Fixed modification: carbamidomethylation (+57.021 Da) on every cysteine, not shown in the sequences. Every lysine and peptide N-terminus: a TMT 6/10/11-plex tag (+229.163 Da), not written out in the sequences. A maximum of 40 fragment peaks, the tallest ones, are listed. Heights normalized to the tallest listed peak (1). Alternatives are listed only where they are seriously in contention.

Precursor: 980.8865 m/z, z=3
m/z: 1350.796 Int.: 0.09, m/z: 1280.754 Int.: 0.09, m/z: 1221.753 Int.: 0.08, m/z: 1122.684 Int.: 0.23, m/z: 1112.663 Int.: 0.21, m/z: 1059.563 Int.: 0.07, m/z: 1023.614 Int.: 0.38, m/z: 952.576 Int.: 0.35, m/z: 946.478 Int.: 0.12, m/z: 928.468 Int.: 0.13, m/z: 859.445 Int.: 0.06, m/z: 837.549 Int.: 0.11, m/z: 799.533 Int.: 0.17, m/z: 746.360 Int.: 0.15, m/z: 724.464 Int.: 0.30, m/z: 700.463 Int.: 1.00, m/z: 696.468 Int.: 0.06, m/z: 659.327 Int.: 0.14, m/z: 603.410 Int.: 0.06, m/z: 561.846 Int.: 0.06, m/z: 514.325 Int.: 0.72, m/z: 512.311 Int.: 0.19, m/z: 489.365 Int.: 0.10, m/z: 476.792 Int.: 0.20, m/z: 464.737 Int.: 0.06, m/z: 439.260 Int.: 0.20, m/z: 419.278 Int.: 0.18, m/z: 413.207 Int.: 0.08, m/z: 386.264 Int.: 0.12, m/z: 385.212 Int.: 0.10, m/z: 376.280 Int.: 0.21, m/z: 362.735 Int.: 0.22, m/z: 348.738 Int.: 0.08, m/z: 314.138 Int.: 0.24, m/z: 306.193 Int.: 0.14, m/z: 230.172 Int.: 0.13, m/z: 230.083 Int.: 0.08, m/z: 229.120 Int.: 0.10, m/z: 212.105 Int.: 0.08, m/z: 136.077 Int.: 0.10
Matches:
1) GVQPLLDAVVEYM(ox)PAPTDVPNIK (99%)
Modifications: oxidation on M13 | Molecular formula: C128[13C]8H220N28[15N]2O39S | Monoisotopic mass: 2939.6084 Da | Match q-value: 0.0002 | Measured neutral mass: 2939.638 Da | Stretches of unproven order: G1-V2, P4-L5, Y12-M13, P14-A15, P16-D18
Peak annotations:
700.463  y(4)
514.325  b(3)
1023.614  b(8)
952.576  b(7)
724.464  b(5)
314.138  internal PTD
1122.684  b(9)
376.280  y(1)
1112.663  y(8)
439.260  internal PLLD
799.533  y(5)
230.172  intact tag
386.264  b(2)
837.549  b(6)
229.120  internal LD
489.365  y(2)
136.077  immonium Y
385.212  internal DAVV
1350.796  b(11)
1280.754  y(10)
413.207  internal PTDV
1221.753  b(10)
212.105  internal PN
696.468  a(5)
603.410  y(3)

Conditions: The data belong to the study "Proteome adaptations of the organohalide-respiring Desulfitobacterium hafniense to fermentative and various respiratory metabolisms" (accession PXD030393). The sample derives from Desulfitobacterium hafniense DCB-2. The sample: strain: DCB-2; material: cells; extract: OFF-Gel peptide fraction; fraction: 01. Digest: trypsin. How were the spectra acquired? On Orbitrap Fusion Lumos, using HCD.